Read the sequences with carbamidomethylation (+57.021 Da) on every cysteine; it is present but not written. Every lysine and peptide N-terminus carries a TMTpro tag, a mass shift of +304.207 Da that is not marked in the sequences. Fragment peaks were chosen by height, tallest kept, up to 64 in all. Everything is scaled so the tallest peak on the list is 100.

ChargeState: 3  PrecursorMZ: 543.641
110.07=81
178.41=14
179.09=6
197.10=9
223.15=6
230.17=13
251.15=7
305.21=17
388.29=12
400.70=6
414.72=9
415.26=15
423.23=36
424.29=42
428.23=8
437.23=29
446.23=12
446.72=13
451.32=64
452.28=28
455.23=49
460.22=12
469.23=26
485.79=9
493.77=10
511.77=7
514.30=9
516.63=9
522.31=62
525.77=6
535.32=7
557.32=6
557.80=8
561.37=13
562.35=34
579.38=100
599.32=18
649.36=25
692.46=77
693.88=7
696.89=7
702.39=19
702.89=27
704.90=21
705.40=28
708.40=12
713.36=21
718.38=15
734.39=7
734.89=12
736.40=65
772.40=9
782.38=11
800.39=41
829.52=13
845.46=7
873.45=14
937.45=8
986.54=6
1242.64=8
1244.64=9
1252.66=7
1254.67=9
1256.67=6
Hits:
#1 FM[Oxidation]NSHLQK | confident
Molecular formula: C60[13C]14H119N15[15N]4O19S
Monoisotopic mass: 1627.9001 Da
Share of listed intensity explained: 64%
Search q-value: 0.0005
Protein: Probable ATP-dependent RNA helicase DDX6 (DDX6, P26196)
Position in protein: 287-294
Precursor neutral mass: 1627.901 Da
Order not fixed by the main ion series: none
Peak identities:
579.38 y2
110.07 Imm-H
692.46 y3
736.40 b4-CH4SO
451.32 y1
522.31 precursor-CH4SO^3
424.29 a1
800.39 b4
562.35 y2-NH3
452.28 b1
469.23 b5^2
649.36 b3-CH4SO
713.36 b3
599.32 b2
305.21 cleaved tag
415.26 y4^2
873.45 b5-CH4SO
829.52 y4
561.37 y2-H2O
460.22 b5-H2O^2
782.38 b4-H2O
772.40 a4
937.45 b5
251.15 internal-HL
535.32 b2-CH4SO
986.54 b6-CH4SO
223.15 internal-HL-CO
525.77 b6^2

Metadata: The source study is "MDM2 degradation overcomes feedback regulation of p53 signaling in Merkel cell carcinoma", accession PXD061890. The sample was taken from Homo sapiens. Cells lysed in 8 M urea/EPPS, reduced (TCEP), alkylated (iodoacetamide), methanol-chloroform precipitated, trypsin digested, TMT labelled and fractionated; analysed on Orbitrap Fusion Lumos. Protein digestion was performed with trypsin. Fragmentation: HCD; instrument: Orbitrap Fusion Lumos.